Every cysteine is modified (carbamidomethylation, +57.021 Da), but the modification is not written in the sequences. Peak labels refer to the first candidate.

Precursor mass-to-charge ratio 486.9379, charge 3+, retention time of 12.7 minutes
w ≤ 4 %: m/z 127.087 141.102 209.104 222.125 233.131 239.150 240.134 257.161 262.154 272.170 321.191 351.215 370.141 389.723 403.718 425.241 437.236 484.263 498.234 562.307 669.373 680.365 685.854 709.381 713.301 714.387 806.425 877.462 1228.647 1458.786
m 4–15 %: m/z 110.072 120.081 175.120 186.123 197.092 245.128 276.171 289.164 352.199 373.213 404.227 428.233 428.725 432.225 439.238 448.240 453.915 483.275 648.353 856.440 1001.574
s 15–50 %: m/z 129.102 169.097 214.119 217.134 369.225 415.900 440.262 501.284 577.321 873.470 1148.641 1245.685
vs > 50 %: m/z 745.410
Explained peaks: 175.120 [y1+] | 272.170 [y2+] | 369.225 [y3+] | 440.262 [y4+] | 577.321 [y5+] | 289.164 [y5++] | 648.353 [y6+] | 745.410 [y7+] | 373.213 [y7++] | 873.470 [y8+] | 437.236 [y8++] | 1001.574 [y9+] | 501.284 [y9++] | 1148.641 [y10+] | 1245.685 [y11+] | 415.900 [y11+++] | 680.365 [y12++] | 453.915 [y12+++] | 214.119 [b2+] | 714.387 [b6+] | 351.215 [y3-H2O+] | 352.199 [y3-NH3+] | 856.440 [y8-NH3+] | 428.725 [y8-NH3++] | 1228.647 [y11-NH3+] | 197.092 [b2-NH3+] | 186.123 [a2+] | 141.102 [internal PA-CO] | 169.097 [internal PA] | 209.104 [internal AH] | 217.134 [internal PF-CO] | 245.128 [internal PF] | 257.161 [internal KQ] | 276.171 [internal FK] | 404.227 [internal FKQ] | 669.373 [internal PFKQPA] | 110.072 [Imm-H] | 120.081 [Imm-F]
Likeliest peptide: VNPFKQPAHAPPR
How sure: confident
Mods: none | Mass error: +1.9 ppm | Explained intensity: 86% | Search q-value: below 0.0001 | Protein match: Uncharacterized protein (SMACR_07792, A0A8S8ZM22) | Position in protein: 72-84 | Measured neutral mass: 1457.792 Da

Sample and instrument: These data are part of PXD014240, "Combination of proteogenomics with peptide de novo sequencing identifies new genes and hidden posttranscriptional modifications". This one is from Sordaria macrospora. Sample conditions: strain: R19027 (wild type); genotype: wild type; genome: PRJNA391581; material: mycelium; time: 7 days; medium: BMM liquid medium; method: trypsin digestion, pH 8. Peptides were generated by digestion with trypsin.